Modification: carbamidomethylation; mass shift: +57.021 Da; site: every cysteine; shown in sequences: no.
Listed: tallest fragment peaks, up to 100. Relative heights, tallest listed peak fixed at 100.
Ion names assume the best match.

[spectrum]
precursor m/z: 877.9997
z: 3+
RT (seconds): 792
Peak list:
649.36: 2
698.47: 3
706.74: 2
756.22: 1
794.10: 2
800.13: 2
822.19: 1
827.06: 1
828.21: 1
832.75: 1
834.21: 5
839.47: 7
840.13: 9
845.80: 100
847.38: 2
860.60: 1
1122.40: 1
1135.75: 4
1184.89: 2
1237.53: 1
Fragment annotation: 649.36 [y12-H3PO4++] | 698.47 [y12++] | 845.80 [precursor-H3PO4+++]
Sequence: HQGHSDDDDDDGVS[Phospho]TEHGHQAHR [0.40] or HQGHSDDDDDDGVST[Phospho]EHGHQAHR [0.10] or none of these [0.50]
These differ only in where the modification sits.

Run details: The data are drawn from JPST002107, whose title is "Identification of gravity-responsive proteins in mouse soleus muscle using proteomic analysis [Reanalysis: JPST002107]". The sample derives from Mus musculus. Conditions of this sample: strain: C57BL/6J; material: soleus muscle; treatment: hindlimb unloading. The sample was digested using trypsin. The mass spectrometer was LTQ Orbitrap Elite. Fragment m/z values are accurate only to about 0.5.